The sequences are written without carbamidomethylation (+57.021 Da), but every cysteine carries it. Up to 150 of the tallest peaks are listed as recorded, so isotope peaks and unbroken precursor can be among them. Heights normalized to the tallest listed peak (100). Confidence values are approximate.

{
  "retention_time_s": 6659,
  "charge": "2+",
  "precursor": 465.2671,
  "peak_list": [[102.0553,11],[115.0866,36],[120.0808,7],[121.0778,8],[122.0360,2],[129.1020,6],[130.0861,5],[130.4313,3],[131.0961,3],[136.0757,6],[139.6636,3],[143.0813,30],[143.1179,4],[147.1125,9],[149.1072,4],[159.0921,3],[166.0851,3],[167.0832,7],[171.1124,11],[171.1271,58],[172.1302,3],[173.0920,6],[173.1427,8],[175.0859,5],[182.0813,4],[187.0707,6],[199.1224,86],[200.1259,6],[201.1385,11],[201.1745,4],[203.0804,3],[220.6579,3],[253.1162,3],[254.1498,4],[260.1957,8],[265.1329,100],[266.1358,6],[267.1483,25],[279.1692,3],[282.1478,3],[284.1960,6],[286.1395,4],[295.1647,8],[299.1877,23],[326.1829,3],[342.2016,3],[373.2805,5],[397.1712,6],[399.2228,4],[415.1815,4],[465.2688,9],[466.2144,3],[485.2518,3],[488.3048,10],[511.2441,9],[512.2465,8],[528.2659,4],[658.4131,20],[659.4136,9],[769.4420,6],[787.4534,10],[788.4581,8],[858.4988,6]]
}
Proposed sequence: AAEGIDLLK (0.99)
Chemical formula: C41H72N10O14
Intensity explained: 30%
Bonds covered: 7 of 8
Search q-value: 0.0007
Precursor neutral mass: 928.520 Da
Identified fragments: imm E at 102.0553, a2 at 115.0866, y1-H2O at 129.1020, y1-NH3 at 130.0861, b2 at 143.0813, y1 at 147.1125, y2 at 260.1957, internal-GID at 286.1395, internal-IDL at 342.2016, y3 at 373.2805, internal-GIDL at 399.2228, internal-EGID at 415.1815, precursor++ at 465.2688, y4 at 488.3048, y6 at 658.4131, y6 isotope at 659.4136, y7-H2O at 769.4420, y7 at 787.4534, y7 isotope at 788.4581, y8 at 858.4988

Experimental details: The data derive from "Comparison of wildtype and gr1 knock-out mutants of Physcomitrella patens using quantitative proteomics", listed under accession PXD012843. Species sampled: Physcomitrium patens. Sample details: material: protonema; treatment: low light; mixed genotypes: wild type background (plastid roGFP2 sensor line) and gr1 knockout. Protease: trypsin. Which instrument and fragmentation? Q Exactive and HCD.